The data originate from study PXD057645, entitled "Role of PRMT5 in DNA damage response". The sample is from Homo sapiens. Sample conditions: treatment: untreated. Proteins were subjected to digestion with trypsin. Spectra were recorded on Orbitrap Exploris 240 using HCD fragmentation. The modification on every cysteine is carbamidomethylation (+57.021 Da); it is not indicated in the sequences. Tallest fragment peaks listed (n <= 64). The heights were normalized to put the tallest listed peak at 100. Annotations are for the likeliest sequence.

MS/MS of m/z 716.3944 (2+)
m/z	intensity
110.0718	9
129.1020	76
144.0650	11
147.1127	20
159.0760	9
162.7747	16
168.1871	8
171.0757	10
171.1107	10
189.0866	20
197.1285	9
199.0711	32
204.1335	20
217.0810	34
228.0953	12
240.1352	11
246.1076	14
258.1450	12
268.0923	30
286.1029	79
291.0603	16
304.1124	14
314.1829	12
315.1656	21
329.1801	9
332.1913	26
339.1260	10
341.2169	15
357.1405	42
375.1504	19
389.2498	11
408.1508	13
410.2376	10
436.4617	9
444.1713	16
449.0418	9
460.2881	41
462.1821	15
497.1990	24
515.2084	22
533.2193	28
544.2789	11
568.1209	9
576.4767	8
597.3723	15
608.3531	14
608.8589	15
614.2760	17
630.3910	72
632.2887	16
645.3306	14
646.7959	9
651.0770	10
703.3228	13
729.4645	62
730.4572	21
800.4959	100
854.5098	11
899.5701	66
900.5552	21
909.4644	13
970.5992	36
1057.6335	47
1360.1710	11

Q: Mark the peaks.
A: 147.1127 (y1), 204.1335 (y2), 332.1913 (y3), 460.2881 (y4), 630.3910 (y6), 729.4645 (y7), 800.4959 (y8), 899.5701 (y9), 970.5992 (y10), 1057.6335 (y11), 608.3531 (y13++), 217.0810 (b2), 304.1124 (b3), 375.1504 (b4), 462.1821 (b5), 533.2193 (b6), 632.2887 (b7), 703.3228 (b8), 129.1020 (y1-H2O), 314.1829 (y3-H2O), 315.1656 (y3-NH3), 199.0711 (b2-H2O), 286.1029 (b3-H2O), 357.1405 (b4-H2O), 444.1713 (b5-H2O), 515.2084 (b6-H2O), 614.2760 (b7-H2O), 189.0866 (a2), 159.0760 (internal SA), 171.1107 (internal AV), 228.0953 (internal SAS-H2O), 240.1352 (internal SAV-H2O), 246.1076 (internal SAS), 258.1450 (internal SAV), 329.1801 (internal ASAV), 341.2169 (internal AVAV), 608.8589 (y13++ M+1)

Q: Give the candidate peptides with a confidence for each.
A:
1. DTSASAVAVGLKQGK - confident, 99%

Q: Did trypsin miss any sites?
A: Yes, 1: after K12.